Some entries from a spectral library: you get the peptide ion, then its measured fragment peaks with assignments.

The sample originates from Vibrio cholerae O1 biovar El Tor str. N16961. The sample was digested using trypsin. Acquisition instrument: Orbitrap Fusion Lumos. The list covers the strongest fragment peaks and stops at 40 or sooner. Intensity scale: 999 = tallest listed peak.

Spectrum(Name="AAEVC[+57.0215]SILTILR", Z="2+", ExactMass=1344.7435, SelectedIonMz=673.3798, mzs=[102.055, 115.087, 120.081, 127.087, 129.103, 136.076, 143.082, 143.118, 147.113, 155.082, 171.113, 173.129, 175.119, 197.129, 201.124, 215.139, 228.134, 272.124, 288.201, 300.155, 367.235, 417.179, 502.338, 615.420, 631.383, 661.344, 744.477, 745.471, 811.397, 812.412, 815.538, 816.557, 857.549, 975.568, 1013.424, 1040.553, 1043.613, 1074.633, 1126.520, 1139.611], intensities=[129, 173, 331, 227, 212, 229, 334, 307, 161, 212, 124, 286, 323, 155, 295, 193, 122, 401, 140, 178, 290, 134, 167, 282, 186, 122, 329, 141, 258, 119, 523, 145, 235, 999, 131, 153, 180, 334, 159, 164], ann=["imm E", "a2", "", "", "", "", "b2", "", "", "", "", "", "y1", "", "", "", "", "b3", "y2", "AEV internal", "", "", "y4", "y5", "", "", "", "", "", "", "y7", "", "", "y8", "", "b10-18", "", "y9", "", ""])
Estimated probability: 0.99

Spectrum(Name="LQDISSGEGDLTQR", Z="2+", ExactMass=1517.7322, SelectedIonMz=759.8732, mzs=[131.118, 175.119, 201.124, 208.097, 214.155, 225.124, 226.083, 227.066, 229.118, 242.150, 244.093, 303.178, 316.151, 339.167, 340.151, 357.177, 387.197, 404.226, 409.172, 425.241, 426.198, 442.266, 444.210, 470.263, 517.310, 632.338, 689.359, 694.328, 818.401, 875.423, 944.446, 962.455, 1013.465, 1031.477, 1049.487, 1162.572, 1259.590, 1260.583, 1277.599, 1388.627], intensities=[192, 84, 62, 44, 25, 132, 25, 23, 22, 350, 179, 39, 27, 22, 103, 652, 21, 64, 22, 21, 26, 72, 27, 29, 234, 29, 220, 31, 72, 283, 24, 395, 30, 63, 999, 258, 37, 38, 601, 43], ann=["", "y1", "IS internal", "", "a2", "b2-17", "", "", "DI internal", "b2", "QD internal", "y2", "DIS internal", "b3-18", "b3-17", "b3", "y3-17", "y3", "", "", "", "a4", "QDIS internal", "b4", "y4", "y5", "y6", "y13-18^2+", "y7", "y8", "y9-18", "y9", "", "y10-18", "y10", "y11", "y12-18", "y12-17", "y12", "y13-17"])
Estimated probability: 0.99

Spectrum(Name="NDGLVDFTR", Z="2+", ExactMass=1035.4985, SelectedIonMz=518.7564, mzs=[110.072, 120.081, 129.103, 130.087, 136.076, 147.113, 149.045, 167.056, 175.119, 177.103, 184.071, 185.165, 201.123, 202.083, 221.084, 223.063, 230.077, 239.095, 272.172, 281.051, 287.099, 299.062, 341.017, 344.976, 359.028, 415.037, 423.236, 458.300, 499.300, 538.263, 612.388, 637.331, 674.840, 675.342, 734.427, 750.418, 807.437, 825.495, 922.467, 932.454], intensities=[64, 274, 105, 49, 66, 70, 268, 140, 78, 69, 40, 89, 44, 55, 98, 69, 172, 79, 59, 366, 105, 999, 59, 207, 158, 339, 94, 48, 88, 182, 51, 265, 68, 81, 49, 51, 201, 173, 59, 70], ann=["", "imm F", "", "", "", "", "", "", "y1", "", "", "", "", "a2", "", "", "b2", "", "", "", "b3", "", "", "", "", "", "y3", "", "", "y4", "", "y5", "", "", "", "y6", "y7", "", "y8", ""])
Estimated probability: 0.99

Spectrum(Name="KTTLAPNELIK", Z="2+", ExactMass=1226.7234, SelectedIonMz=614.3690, mzs=[101.108, 129.103, 130.087, 147.113, 175.120, 185.129, 187.144, 212.104, 212.139, 230.151, 237.135, 260.197, 298.178, 341.146, 373.283, 412.183, 428.233, 444.283, 454.230, 487.326, 497.317, 515.319, 525.268, 567.315, 596.364, 605.367, 638.347, 686.422, 713.420, 784.457, 837.444, 855.459, 897.542, 933.484, 951.451, 968.544, 980.582, 998.590, 1081.626, 1099.636], intensities=[47, 999, 129, 254, 49, 89, 47, 44, 157, 128, 80, 122, 61, 180, 65, 56, 56, 69, 235, 47, 48, 155, 85, 97, 47, 96, 69, 51, 774, 519, 46, 219, 250, 48, 52, 199, 55, 682, 170, 607], ann=["a1", "y1-18", "y1-17", "y1", "", "LA internal", "", "PN internal", "b2-18", "b2", "", "y2", "b6-17^2+", "PNE internal", "y3", "APNE internal", "b8^2+", "b4", "PNEL internal", "a5", "", "b5", "", "PNELI internal", "", "p-18^2+", "", "", "y6", "y7", "b8-18", "b8", "y8", "", "", "b9", "y9-18", "y9", "b10", "y10"])
Estimated probability: 0.99

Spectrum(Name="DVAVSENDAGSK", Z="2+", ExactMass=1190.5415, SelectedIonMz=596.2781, mzs=[122.623, 130.249, 142.086, 143.117, 171.113, 187.089, 187.108, 194.092, 197.881, 215.103, 241.091, 285.009, 286.011, 286.140, 287.008, 291.165, 355.069, 356.071, 357.068, 358.070, 359.068, 362.204, 485.235, 591.271, 720.323, 807.346, 906.414, 977.452], intensities=[36, 38, 41, 157, 118, 72, 806, 47, 58, 656, 66, 57, 78, 616, 63, 99, 144, 240, 213, 280, 76, 157, 52, 100, 114, 999, 386, 477], ann=["", "", "", "VA-28 internal", "VA internal", "", "a2", "", "", "b2", "", "", "", "b3", "", "y3", "", "", "", "", "", "y4", "", "y6", "y7", "y8", "y9", "y10"])
Estimated probability: 0.99